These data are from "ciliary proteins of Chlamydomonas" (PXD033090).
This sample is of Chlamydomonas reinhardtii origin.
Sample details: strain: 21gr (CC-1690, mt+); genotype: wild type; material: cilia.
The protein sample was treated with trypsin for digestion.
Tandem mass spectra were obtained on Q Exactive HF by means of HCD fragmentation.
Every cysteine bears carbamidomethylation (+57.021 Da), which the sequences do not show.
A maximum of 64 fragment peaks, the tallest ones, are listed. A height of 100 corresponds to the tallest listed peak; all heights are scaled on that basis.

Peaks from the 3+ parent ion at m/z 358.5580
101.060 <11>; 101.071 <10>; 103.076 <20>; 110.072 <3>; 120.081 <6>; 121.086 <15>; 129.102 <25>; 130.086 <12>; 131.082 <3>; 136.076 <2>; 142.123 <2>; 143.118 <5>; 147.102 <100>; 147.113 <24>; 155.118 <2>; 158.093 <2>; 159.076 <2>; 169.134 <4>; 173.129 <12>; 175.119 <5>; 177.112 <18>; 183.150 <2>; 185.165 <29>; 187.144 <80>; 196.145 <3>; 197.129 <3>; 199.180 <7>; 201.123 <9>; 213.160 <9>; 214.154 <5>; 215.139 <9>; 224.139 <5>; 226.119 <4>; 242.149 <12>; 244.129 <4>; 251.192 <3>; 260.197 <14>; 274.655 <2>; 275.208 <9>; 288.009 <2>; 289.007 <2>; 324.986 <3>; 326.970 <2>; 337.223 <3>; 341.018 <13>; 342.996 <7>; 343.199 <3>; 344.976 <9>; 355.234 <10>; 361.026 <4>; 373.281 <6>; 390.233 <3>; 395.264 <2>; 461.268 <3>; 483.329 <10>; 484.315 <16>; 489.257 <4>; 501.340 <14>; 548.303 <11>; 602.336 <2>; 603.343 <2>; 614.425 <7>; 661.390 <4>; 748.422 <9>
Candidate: LVLSISADKK (99%)
Molecular formula: C48H88N12O15
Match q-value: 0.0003
Protein match: AAA+ ATPase domain-containing protein (CHLRE_14g627576v5, A0A2K3CYE9)
Protein's organism: Chlamydomonas reinhardtii
Precursor neutral mass: 1072.652 Da
Fragment assignments: y1-H2O = 129.102; y1-NH3 = 130.086; y1 = 147.113; a2 = 185.165; b2 = 213.160; y5^2 = 274.655; y2 = 275.208; y3 = 390.233; b4-H2O = 395.264; y4 = 461.268; y5 = 548.303; y6 = 661.390; y7 = 748.422